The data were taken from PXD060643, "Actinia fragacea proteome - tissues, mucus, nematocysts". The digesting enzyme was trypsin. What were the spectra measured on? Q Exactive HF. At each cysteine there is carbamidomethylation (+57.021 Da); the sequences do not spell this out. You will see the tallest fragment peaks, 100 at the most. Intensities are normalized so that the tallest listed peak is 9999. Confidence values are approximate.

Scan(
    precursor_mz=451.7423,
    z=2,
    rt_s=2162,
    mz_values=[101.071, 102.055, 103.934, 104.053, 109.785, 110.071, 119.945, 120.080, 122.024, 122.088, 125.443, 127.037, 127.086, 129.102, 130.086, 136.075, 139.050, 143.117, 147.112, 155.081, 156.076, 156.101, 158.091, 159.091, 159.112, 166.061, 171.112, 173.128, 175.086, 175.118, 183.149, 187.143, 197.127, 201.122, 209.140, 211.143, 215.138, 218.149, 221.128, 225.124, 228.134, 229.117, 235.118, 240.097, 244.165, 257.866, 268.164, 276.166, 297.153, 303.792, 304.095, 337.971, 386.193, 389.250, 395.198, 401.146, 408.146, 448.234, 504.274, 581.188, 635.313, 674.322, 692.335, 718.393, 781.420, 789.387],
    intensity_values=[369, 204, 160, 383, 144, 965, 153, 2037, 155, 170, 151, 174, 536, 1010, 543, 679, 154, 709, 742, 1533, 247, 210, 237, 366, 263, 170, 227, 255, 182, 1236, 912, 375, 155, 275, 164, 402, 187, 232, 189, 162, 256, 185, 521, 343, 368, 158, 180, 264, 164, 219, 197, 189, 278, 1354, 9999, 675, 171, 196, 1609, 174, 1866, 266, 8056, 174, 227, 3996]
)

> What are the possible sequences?
IPGMDLTR
P(correct): 99%

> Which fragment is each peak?
175.118 (y1); 276.166 (y2); 389.250 (y3); 504.274 (y4); 635.313 (y5); 692.335 (y6); 789.387 (y7); 395.198 (y7++); 211.143 (b2); 268.164 (b3); 158.091 (y1-NH3); 674.322 (y6-H2O); 386.193 (y7-H2O++); 183.149 (a2); 127.086 (int(PG-CO)); 155.081 (int(PG)); 187.143 (int(LT-CO)); 197.127 (int(LT-H2O)); 201.122 (int(DL-CO)); 215.138 (int(LT)); 229.117 (int(DL)); 304.095 (int(GMD)); 401.146 (int(PGMD)); 104.053 (imm(M))

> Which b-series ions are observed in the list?
b2 and b3.